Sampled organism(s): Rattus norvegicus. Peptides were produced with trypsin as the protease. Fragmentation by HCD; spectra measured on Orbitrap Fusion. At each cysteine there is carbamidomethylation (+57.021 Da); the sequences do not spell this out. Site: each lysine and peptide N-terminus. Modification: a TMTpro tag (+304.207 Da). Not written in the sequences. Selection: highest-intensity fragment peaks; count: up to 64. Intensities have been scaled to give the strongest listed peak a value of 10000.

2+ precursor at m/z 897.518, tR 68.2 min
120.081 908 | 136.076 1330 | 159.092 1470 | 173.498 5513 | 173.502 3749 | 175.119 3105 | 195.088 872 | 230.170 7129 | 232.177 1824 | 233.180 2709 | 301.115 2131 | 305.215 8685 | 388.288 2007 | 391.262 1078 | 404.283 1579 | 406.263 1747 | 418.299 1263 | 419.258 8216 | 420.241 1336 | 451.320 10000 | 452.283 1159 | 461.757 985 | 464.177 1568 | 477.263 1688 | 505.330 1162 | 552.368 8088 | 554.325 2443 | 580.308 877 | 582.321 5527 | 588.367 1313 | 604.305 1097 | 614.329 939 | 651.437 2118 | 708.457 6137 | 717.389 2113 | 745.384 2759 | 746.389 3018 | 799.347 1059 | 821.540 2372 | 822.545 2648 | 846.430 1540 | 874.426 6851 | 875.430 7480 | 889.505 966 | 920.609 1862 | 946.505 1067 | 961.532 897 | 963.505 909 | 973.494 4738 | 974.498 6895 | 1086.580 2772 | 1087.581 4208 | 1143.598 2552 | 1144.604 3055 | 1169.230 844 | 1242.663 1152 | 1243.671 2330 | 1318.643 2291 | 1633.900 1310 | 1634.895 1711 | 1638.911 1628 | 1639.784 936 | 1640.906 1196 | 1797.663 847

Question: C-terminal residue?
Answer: Lysine, i.e. K.

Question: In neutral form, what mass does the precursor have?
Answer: Applying (m/z − 1.00728) × 2 yields 1793.021 Da.

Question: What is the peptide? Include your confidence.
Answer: NYYEVLGVTK [99%]

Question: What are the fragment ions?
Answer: y1 451.320, y2 552.368, y3 651.437, y4 708.457, y5 821.540, y6 920.609, b1 419.258, b2 582.321, b3 745.384, b4 874.426, b5 973.494, b6 1086.580, b7 1143.598, b8 1242.663, a1 391.262, a2 554.325, a3 717.389, a4 846.430, imm(Y) 136.076, whole tag 305.215, b4 M+1 875.430, b7 M+1 1144.604

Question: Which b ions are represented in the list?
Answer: b1, b2, b3, b4, b5, b6, b7 and b8.

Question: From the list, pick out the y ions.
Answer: y1, y2, y3, y4, y5 and y6.

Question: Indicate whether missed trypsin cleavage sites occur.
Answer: There are none.